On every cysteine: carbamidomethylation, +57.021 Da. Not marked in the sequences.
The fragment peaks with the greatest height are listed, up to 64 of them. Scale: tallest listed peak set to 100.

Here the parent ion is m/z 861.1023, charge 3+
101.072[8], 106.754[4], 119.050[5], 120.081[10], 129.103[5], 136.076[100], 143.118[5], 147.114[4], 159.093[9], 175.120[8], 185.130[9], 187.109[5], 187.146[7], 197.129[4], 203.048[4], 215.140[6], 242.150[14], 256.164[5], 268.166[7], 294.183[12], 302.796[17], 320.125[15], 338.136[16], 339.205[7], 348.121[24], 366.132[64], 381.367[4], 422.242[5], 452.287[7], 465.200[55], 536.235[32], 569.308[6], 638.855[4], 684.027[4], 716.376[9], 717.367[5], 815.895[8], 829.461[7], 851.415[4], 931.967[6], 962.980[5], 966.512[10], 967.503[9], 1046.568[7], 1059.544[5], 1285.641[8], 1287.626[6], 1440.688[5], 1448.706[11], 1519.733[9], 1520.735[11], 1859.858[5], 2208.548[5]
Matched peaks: y1 +K 147.11; y2 +F 294.18; y3 +Q 422.24; y4 +F 569.31; y5 +F 716.38; y6 +L 829.46; y7 +H 966.51; y10 +TSM 1285.64; y11 +Y 1448.71; y12 +A 1519.73; b3 +(+27.99)-SSY 366.13; b4 +V 465.20; b5 +A 536.24; y1-H2O 129.10; y13-NH3²⁺ 815.90; b3-H2O 348.12; a3 338.14; internal AL 185.13; internal TL-CO 187.15; internal TL-H2O 197.13; internal TL 215.14; internal LQ 242.15; internal ALA 256.16; internal TSM 320.13; imm Q 101.07; imm F 120.08; imm Y 136.08; y12 M+1 1520.74
Shortlist:
1. (+27.99)-SSYVALATLQAYTSMHLFFQFK (confidence 0.90)
Mods: formylation on the N-terminus
Molecular formula: C122H177N27O33S
Calculated mass: 2580.2723 Da
Matched intensity: 76%
Bonds covered: 13 of 21

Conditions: The study's record names Mus musculus and Rattus norvegicus. Protease: trypsin. Peptides were fragmented with HCD.